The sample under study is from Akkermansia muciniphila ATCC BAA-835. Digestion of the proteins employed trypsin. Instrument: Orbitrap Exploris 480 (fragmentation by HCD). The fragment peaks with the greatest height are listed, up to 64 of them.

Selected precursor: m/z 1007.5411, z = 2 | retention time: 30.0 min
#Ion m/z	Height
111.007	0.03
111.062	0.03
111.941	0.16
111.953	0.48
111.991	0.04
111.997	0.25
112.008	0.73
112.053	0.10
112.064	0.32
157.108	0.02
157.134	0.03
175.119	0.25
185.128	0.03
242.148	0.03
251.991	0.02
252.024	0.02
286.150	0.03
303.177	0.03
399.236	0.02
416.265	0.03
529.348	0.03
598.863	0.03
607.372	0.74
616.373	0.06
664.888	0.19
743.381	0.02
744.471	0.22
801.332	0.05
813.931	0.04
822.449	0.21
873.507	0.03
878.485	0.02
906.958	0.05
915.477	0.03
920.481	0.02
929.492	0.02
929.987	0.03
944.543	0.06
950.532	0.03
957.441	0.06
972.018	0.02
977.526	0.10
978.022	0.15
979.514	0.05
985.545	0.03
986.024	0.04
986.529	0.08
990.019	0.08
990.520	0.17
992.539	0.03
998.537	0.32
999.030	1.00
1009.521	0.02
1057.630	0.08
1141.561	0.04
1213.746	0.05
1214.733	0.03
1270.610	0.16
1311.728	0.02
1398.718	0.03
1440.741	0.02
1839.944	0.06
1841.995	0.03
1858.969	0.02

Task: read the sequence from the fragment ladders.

The uncharged mass of the precursor at m/z 1007.5411 (2+) is 2013.068 Da.

y series, C-terminal residue first, counted from water plus a proton (19.018):
y1 175.119: +156.101 = R
y2 303.177: +128.058 = Q
y3 416.265: +113.088 = L/I
y4 529.348: +113.083 = L/I
y5 616.373: +87.025 = S
y6 744.471: +128.098 = K
y7 873.507: +129.036 = E
y8 944.543: +71.036 = A
y9 1057.630: +113.087 = L/I
y10 1213.746: +156.116 = R
Interval from the last y ion to the full peptide (MH+): 800.33 = a gap (residues unknown)

b series from the N-terminal end, starting value H+ (1.007):
b2 185.128: +184.121 = a gap, perhaps A + L/I
b3 242.148: +57.020 = G
b ion 801.332: +559.184 = a gap (residues unknown)
b ion 957.441: +156.109 = R
b ion 1141.561: +184.120 = a gap, perhaps A + L/I
b ion 1270.610: +129.049 = E
b ion 1398.718: +128.108 = K

Sequence with mass gaps: (184.121 Da)G(559.184 Da)RLAEKSLLQR. Mass does not tell L from I, so L stands for either.

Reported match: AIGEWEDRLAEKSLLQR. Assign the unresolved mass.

- AI: calculated 184.121, observed 184.121
- EWED: calculated 559.191, observed 559.184
Total: 2013.064 Da calculated, 2013.068 Da from the precursor.

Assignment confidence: 0.99
Matched peaks: 175.119 y1+; 303.177 y2+; 416.265 y3+; 529.348 y4+; 616.373 y5+; 744.471 y6+; 873.507 y7+; 944.543 y8+; 1057.630 y9+; 1213.746 y10+; 607.372 y10++; 664.888 y11++; 822.449 y13++; 915.477 y15++; 972.018 y16++; 185.128 b2+; 242.148 b3+; 801.332 b7+; 957.441 b8+; 1141.561 b10+; 1270.610 b11+; 1398.718 b12+; 743.381 b13++; 1839.944 b16+; 920.481 b16++; 157.108 y1-H2O+; 286.150 y2-NH3+; 399.236 y3-NH3+; 598.863 y10-NH3++; 1311.728 y11-NH3+; 813.931 y13-NH3++; 906.958 y15-NH3++; 157.134 a2+; 998.537 p-H2O++; 999.030 p-NH3++